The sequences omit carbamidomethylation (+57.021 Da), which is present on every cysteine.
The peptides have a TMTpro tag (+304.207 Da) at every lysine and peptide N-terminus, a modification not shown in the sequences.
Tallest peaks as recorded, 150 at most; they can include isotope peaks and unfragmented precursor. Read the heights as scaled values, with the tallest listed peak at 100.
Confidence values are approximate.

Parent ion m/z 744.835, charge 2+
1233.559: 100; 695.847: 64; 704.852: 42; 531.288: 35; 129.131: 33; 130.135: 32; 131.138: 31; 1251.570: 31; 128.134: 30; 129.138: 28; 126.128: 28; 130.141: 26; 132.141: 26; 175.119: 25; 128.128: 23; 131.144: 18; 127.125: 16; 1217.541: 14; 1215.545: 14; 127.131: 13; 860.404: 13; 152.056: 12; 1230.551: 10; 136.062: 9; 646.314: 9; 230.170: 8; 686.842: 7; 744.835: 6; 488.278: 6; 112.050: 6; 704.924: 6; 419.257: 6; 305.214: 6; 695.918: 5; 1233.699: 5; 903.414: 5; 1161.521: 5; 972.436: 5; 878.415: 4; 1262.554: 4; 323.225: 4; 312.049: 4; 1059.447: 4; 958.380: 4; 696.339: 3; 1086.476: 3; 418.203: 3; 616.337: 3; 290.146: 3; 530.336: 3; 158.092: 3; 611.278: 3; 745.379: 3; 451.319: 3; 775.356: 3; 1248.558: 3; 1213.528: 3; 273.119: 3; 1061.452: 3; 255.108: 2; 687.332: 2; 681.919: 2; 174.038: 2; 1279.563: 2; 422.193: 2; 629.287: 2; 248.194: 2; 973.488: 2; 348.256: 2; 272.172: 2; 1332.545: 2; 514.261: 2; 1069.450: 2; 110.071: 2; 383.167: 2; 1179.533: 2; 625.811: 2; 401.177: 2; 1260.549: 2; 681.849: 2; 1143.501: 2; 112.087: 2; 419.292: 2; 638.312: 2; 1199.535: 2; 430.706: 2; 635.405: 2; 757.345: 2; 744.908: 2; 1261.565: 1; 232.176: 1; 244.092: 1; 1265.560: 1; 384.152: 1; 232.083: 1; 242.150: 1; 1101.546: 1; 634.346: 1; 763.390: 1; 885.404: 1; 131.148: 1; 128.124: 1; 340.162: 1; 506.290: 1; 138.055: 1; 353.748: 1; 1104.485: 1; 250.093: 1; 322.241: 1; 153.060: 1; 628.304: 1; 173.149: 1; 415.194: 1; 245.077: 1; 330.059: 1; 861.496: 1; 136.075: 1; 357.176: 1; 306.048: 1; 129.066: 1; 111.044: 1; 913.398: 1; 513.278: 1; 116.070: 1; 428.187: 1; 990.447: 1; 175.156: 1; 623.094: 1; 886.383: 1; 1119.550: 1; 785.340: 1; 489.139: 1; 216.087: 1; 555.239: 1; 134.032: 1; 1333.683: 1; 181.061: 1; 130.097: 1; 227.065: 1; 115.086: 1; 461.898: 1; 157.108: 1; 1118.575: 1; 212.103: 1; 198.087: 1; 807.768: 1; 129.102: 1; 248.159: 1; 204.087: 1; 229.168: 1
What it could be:
- NS[Phospho]QEDLQDR, secure
PTMs: phosphorylation on S2
Elemental formula: C50[13C]7H95N16[15N]2O26P
Explained intensity: 56%
Bonds covered: 8 of 8
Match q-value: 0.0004
Measured neutral mass: 1487.655 Da
Residues whose order the peaks leave open: none
Identified fragments: imm R-NH3 112.087 | reporter 126.128 | reporter 127.125 | reporter 127.131 | reporter 128.124 | reporter 128.128 | reporter 128.134 | reporter 129.131 | reporter 129.138 | reporter 130.135 | reporter 130.141 | reporter 131.138 | reporter 131.144 | reporter 131.148 | reporter 132.141 | y1-H2O 157.108 | y1-NH3 158.092 | y1 175.119 | y2-NH3 273.119 | y2 290.146 | cleaved tag 305.214 | DLQ internal 357.176 | y3-NH3 401.177 | y3 418.203 | b1 419.257 | b2-H3PO4 488.278 | y4-H2O 513.278 | y4-NH3 514.261 | y4 531.288 | b3-H3PO4 616.337 | y5-H2O 628.304 | y5-NH3 629.287 | y5 646.314 | p-H3PO4 2+ 695.847 | p 2+ 744.835 | y6-H2O 757.345 | y6 775.356 | b5-H3PO4 860.404 | y7-H2O 885.404 | y7-NH3 886.383 | y7 903.414 | b5 958.380 | y8-H3PO4 972.436 | b6-H3PO4 973.488 | b7-H3PO4 1101.546 | b7 1199.535

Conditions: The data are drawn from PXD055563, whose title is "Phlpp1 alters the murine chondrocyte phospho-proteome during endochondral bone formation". The biological material was derived from Mus musculus. Sample details: material: chondrocytes; extract: phosphopeptide enriched (Fe-NTA); fraction: 07. Proteolysis: trypsin. What were the spectra measured on? Orbitrap Fusion Lumos.